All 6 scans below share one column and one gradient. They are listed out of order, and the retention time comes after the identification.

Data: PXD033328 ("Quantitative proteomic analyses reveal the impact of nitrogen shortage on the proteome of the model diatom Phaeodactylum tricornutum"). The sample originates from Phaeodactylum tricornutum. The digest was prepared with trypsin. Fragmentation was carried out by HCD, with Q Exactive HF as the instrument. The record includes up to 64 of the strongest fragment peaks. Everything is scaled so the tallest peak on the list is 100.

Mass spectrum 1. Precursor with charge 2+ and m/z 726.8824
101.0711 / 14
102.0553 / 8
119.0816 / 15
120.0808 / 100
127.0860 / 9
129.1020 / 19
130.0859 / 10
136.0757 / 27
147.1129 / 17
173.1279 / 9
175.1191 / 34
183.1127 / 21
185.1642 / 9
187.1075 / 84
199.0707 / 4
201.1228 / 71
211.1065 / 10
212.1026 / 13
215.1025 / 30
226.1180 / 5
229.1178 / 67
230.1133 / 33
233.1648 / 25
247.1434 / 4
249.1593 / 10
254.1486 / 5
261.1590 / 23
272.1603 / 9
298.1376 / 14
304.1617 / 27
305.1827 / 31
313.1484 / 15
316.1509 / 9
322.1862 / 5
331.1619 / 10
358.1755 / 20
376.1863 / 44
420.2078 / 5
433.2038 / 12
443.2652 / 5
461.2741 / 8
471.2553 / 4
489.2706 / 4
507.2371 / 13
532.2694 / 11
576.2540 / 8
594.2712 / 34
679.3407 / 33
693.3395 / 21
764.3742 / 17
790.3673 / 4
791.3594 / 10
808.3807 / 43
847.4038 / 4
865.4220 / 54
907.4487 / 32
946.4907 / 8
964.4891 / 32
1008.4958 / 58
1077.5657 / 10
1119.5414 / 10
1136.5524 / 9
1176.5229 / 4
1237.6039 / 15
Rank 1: EVFLVTAVSSDGTK
Conf.: 0.99
Fragment annotation: 147.1129 [y(1)] | 305.1827 [y(3)] | 420.2078 [y(4)] | 507.2371 [y(5)] | 594.2712 [y(6)] | 693.3395 [y(7)] | 764.3742 [y(8)] | 865.4220 [y(9)] | 964.4891 [y(10)] | 1077.5657 [y(11)] | 229.1178 [b(2)] | 376.1863 [b(3)] | 489.2706 [b(4)] | 129.1020 [y(1)-H2O] | 130.0859 [y(1)-NH3] | 576.2540 [y(6)-H2O] | 847.4038 [y(9)-H2O] | 946.4907 [y(10)-H2O] | 211.1065 [b(2)-H2O] | 358.1755 [b(3)-H2O] | 471.2553 [b(4)-H2O] | 102.0553 [a(1)] | 201.1228 [a(2)] | 461.2741 [a(4)] | 187.1075 [internal-VS] | 233.1648 [internal-FL-CO] | 247.1434 [internal-VF] | 254.1486 [internal-VTA-H2O] | 261.1590 [internal-FL] | 272.1603 [internal-VTA] | 120.0808 [immonium F]
Likely also present: DVTQTVEFVEER [z=2] - 175.1191 [y(1)] | 215.1025 [b(2)] | 304.1617 [y(2)] | 316.1509 [b(3)] | 433.2038 [y(3)] | 532.2694 [y(4)] | 679.3407 [y(5)] | 808.3807 [y(6)] | 907.4487 [y(7)] | 1008.4958 [y(8)] | 1136.5524 [y(9)] | 1237.6039 [y(10)]
Retention time: 62.1 min

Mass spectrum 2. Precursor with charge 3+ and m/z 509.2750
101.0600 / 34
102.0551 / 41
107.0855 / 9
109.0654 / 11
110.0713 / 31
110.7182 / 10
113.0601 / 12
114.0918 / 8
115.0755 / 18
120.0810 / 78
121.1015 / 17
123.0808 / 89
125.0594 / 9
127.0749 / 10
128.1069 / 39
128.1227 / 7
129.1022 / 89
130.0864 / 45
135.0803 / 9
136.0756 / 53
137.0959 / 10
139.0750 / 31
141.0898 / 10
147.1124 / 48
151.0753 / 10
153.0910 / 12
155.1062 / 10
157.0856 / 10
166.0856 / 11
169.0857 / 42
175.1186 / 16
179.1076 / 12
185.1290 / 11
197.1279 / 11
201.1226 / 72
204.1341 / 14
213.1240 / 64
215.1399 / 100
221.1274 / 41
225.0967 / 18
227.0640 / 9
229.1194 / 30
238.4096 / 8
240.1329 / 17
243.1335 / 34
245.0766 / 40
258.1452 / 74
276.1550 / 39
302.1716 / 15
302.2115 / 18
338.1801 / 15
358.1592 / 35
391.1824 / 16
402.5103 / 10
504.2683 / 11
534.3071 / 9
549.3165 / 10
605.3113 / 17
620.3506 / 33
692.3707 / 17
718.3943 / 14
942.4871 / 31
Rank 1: LEDLLSHLTLDEK
Conf.: 0.99
Fragment annotation: 147.1124 [y(1)] | 276.1550 [y(2)] | 391.1824 [y(3)] | 504.2683 [y(4)] | 605.3113 [y(5)] | 718.3943 [y(6)] | 942.4871 [y(8)] | 243.1335 [b(2)] | 358.1592 [b(3)] | 129.1022 [y(1)-H2O] | 130.0864 [y(1)-NH3] | 258.1452 [y(2)-H2O] | 215.1399 [a(2)] | 338.1801 [internal-LSH] | 102.0551 [immonium E] | 110.0713 [immonium H]
Retention time: 79.4 min

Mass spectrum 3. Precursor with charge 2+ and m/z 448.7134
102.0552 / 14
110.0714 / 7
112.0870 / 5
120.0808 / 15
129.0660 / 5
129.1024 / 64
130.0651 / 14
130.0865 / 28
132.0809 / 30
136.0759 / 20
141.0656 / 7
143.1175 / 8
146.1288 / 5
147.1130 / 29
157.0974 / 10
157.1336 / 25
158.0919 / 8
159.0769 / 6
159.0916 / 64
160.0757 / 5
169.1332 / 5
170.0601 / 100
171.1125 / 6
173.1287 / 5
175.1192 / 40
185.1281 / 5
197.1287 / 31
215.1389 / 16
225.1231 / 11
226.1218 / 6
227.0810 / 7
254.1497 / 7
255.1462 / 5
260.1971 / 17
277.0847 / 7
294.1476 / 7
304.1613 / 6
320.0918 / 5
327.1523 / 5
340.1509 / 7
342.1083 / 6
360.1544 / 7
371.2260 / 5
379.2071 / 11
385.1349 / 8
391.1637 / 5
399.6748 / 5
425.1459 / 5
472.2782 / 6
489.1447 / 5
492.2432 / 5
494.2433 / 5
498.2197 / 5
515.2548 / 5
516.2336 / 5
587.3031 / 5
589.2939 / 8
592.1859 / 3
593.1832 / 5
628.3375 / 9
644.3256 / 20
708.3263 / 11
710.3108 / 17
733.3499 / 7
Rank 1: VGSPFDM(+15.99)K
Conf.: 0.98
Fragment annotation: 147.1130 [y(1)] | 294.1476 [y(2)] | 327.1523 [y(5)++] | 157.0974 [b(2)] | 130.0865 [y(1)-NH3] | 391.1637 [y(3)-H2O] | 492.2432 [y(4)-CH4SO] | 589.2939 [y(5)-CH4SO] | 733.3499 [y(7)-CH4SO] | 226.1218 [b(3)-H2O] | 129.1024 [a(2)] | 360.1544 [internal-PFD] | 120.0808 [immonium F]
Retention time: 21.5 min

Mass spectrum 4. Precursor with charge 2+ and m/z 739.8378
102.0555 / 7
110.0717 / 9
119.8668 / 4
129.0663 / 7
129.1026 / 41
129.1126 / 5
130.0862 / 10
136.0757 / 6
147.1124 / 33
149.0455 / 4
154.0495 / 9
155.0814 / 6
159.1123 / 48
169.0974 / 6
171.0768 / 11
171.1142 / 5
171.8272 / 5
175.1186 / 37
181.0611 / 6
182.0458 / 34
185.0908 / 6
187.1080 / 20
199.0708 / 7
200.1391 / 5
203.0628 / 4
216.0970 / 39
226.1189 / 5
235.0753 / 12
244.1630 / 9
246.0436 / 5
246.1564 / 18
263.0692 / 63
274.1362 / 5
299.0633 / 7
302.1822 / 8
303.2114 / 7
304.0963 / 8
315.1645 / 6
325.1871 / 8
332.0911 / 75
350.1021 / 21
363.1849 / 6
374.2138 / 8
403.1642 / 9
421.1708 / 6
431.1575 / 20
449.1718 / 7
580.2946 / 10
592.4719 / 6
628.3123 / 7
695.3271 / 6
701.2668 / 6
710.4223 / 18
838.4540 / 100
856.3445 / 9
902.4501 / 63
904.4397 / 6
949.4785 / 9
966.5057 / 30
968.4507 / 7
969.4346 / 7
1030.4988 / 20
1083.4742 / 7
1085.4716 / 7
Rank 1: DM(+15.99)SVQPLGNM(+15.99)QAR
Conf.: 0.99
Fragment annotation: 175.1186 [y(1)] | 246.1564 [y(2)] | 374.2138 [y(3)] | 902.4501 [y(8)] | 1030.4988 [y(9)] | 263.0692 [b(2)] | 350.1021 [b(3)] | 449.1718 [b(4)] | 628.3123 [y(6)-CH4SO] | 838.4540 [y(8)-CH4SO] | 966.5057 [y(9)-CH4SO] | 199.0708 [b(2)-CH4SO] | 332.0911 [b(3)-H2O] | 431.1575 [b(4)-H2O] | 235.0753 [a(2)] | 315.1645 [internal-SVQ] | 325.1871 [internal-VQP] | 129.1126 [immonium R]
Retention time: 18.3 min

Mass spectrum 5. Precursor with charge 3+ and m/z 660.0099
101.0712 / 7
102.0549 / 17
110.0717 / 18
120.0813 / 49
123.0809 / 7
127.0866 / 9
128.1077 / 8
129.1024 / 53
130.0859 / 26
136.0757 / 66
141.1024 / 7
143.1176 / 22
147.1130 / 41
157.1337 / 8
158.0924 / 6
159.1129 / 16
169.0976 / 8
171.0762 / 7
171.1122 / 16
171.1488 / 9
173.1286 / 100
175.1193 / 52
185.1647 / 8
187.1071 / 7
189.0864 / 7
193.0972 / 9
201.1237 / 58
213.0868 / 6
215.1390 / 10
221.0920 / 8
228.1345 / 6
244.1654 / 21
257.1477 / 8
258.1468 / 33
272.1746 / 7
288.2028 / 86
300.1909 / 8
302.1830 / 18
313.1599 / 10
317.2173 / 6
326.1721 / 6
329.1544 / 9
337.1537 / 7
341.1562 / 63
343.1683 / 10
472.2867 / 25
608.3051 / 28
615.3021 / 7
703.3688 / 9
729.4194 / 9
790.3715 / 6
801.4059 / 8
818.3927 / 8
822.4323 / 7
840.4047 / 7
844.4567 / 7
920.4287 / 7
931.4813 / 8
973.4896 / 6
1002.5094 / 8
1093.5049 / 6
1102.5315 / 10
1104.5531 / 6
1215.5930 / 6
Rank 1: SIVVGGSYLEEDKEPSIR
Conf.: 0.99
Fragment annotation: 175.1193 [y(1)] | 288.2028 [y(2)] | 472.2867 [y(4)] | 729.4194 [y(6)] | 844.4567 [y(7)] | 973.4896 [y(8)] | 1102.5315 [y(9)] | 608.3051 [y(10)++] | 790.3715 [y(14)++] | 201.1237 [b(2)] | 300.1909 [b(3)] | 158.0924 [y(1)-NH3] | 228.1345 [y(4)-NH3++] | 173.1286 [a(2)] | 102.0549 [immonium E] | 136.0757 [immonium Y]
Retention time: 53.8 min

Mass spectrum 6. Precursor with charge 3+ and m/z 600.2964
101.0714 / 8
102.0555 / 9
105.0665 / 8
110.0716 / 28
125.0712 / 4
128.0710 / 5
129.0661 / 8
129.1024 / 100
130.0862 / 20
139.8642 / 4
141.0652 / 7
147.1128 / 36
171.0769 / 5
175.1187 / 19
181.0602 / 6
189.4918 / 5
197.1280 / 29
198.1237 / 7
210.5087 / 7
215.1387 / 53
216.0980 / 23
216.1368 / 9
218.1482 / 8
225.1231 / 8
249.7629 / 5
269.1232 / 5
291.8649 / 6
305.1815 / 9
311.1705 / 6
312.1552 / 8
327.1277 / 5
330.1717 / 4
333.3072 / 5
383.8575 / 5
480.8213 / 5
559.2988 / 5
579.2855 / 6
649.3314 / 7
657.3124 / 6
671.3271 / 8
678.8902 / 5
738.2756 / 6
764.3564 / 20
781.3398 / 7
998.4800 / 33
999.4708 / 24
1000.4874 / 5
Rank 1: ELSQAGSKPHDAC(+57.02)LSAK
Conf.: 0.99
Fragment annotation: 147.1128 [y(1)] | 218.1482 [y(2)] | 305.1815 [y(3)] | 649.3314 [y(6)] | 764.3564 [y(7)] | 998.4800 [y(9)] | 671.3271 [y(13)++] | 330.1717 [b(3)] | 129.1024 [y(1)-H2O] | 130.0862 [y(1)-NH3] | 225.1231 [b(2)-H2O] | 312.1552 [b(3)-H2O] | 102.0555 [a(1)] | 215.1387 [a(2)] | 129.0661 [internal-AG] | 216.0980 [internal-SQ] | 101.0714 [immonium Q] | 110.0716 [immonium H]
Retention time: 13.5 min